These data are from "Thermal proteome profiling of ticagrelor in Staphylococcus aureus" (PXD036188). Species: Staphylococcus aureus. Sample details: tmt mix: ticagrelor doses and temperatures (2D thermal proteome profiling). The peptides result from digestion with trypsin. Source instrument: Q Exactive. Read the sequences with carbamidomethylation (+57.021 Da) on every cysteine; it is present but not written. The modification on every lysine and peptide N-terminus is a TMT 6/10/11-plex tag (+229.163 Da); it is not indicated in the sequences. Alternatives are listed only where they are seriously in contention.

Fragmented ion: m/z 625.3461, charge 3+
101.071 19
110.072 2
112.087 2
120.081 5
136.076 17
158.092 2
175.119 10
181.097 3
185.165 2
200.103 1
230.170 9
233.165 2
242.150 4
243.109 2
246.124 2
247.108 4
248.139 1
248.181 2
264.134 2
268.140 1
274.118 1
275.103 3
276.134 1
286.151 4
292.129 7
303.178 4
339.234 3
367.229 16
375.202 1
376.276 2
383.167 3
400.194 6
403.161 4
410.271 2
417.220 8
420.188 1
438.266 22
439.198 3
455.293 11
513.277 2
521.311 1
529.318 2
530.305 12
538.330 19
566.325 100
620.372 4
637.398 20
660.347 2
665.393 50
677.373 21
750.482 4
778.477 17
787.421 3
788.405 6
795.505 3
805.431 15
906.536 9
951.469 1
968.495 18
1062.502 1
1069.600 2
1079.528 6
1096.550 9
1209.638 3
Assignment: HAQVLQYQFLNQR (confidence 0.99)
Modified residues: only the fixed ones; Molecular formula: C82[13C]4H133N24[15N]O22; Precursor neutral mass: 1873.016 Da
Ions assigned:
175.119,y1
303.178,y2
417.220,y3
530.305,y4
677.373,y5
805.431,y6
968.495,y7
1096.550,y8
1209.638,y9
367.229,b1
438.266,b2
566.325,b3
665.393,b4
778.477,b5
906.536,b6
1069.600,b7
158.092,y1-NH3
286.151,y2-NH3
400.194,y3-NH3
513.277,y4-NH3
660.347,y5-NH3
788.405,y6-NH3
951.469,y7-NH3
1079.528,y8-NH3
339.234,a1
410.271,a2
538.330,a3
637.398,a4
750.482,a5
200.103,internal-AQ
242.150,internal-LQ
243.109,internal-NQ
248.139,internal-QF-CO
264.134,internal-QY-CO
276.134,internal-QF
292.129,internal-QY
375.202,internal-FLN
420.188,internal-QYQ
439.198,internal-YQF
101.071,immonium Q
110.072,immonium H
112.087,immonium R-NH3
120.081,immonium F
136.076,immonium Y
230.170,whole tag